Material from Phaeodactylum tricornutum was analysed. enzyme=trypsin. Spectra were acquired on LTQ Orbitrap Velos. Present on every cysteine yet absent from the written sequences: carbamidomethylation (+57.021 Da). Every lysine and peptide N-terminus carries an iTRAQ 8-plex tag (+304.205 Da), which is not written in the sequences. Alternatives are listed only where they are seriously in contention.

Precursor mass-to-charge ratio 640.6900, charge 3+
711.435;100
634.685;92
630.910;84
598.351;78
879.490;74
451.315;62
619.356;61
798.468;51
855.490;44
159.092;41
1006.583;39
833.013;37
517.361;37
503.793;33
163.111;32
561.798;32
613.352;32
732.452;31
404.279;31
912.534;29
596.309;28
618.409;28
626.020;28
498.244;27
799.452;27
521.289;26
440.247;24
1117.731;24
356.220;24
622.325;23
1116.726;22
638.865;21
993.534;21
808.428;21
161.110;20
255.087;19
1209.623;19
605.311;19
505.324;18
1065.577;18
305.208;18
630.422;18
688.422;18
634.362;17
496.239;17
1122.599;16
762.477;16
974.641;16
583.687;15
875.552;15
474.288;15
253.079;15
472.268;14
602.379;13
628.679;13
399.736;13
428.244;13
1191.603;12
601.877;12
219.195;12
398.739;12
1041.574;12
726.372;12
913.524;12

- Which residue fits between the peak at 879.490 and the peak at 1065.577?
  The gap comes to 186.087. The residue that fits is tryptophan (W), residue mass 186.079.

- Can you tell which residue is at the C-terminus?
  K = lysine.

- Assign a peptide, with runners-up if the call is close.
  {"TVLGGM(ox)WGSLM(ox)K": "98%"}

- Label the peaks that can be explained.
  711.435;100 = y(3)
634.685;92 = precursor-H2O+++
630.910;84 = ?
598.351;78 = y(2)
879.490;74 = b(6)
451.315;62 = y(1)
619.356;61 = precursor-CH4SO+++
798.468;51 = y(4)
855.490;44 = y(5)
159.092;41 = imm(W)
1006.583;39 = ?
833.013;37 = ?
517.361;37 = ?
503.793;33 = ?
163.111;32 = ?
561.798;32 = ?
613.352;32 = ?
732.452;31 = b(5)
404.279;31 = ?
912.534;29 = ?
596.309;28 = ?
618.409;28 = b(3)
626.020;28 = ?
498.244;27 = ?
799.452;27 = ?
521.289;26 = y(6)++
440.247;24 = ?
1117.731;24 = ?
356.220;24 = y(3)++
622.325;23 = ?
1116.726;22 = ?
638.865;21 = ?
993.534;21 = ?
808.428;21 = ?
161.110;20 = ?
255.087;19 = ?
1209.623;19 = b(9)
605.311;19 = ?
505.324;18 = b(2)
1065.577;18 = b(7)
305.208;18 = ?
630.422;18 = ?
688.422;18 = ?
634.362;17 = ?
496.239;17 = ?
1122.599;16 = b(8)
762.477;16 = ?
974.641;16 = ?
583.687;15 = ?
875.552;15 = ?
474.288;15 = ?
253.079;15 = ?
472.268;14 = ?
602.379;13 = ?
628.679;13 = ?
399.736;13 = y(4)++
428.244;13 = y(5)++
1191.603;12 = b(9)-H2O
601.877;12 = ?
219.195;12 = ?
398.739;12 = ?
1041.574;12 = y(6)
726.372;12 = ?
913.524;12 = ?

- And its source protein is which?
  Uncharacterized protein (PHATRDRAFT_47163, B7G2Q1), residues 259 to 270.

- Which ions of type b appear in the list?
  b2, b3, b5, b6, b7, b8 and b9.

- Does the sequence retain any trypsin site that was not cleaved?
  It has none.